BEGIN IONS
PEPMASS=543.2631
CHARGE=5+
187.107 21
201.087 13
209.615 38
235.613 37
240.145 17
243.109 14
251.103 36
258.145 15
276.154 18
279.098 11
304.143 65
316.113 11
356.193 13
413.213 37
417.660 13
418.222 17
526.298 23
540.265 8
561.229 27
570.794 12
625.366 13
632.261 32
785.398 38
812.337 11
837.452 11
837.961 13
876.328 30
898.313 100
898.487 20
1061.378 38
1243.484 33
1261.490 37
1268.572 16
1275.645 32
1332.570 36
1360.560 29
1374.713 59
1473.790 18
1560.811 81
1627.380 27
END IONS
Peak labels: none
Best match: unidentified

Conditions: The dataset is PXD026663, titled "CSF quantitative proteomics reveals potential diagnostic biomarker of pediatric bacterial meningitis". Biological source: Homo sapiens. Sample details: material: cerebrospinal fluid. Enzyme used for proteolysis: trypsin. Acquisition instrument: Q Exactive. The software merged each recognised isotope cluster into one peak at charge 1.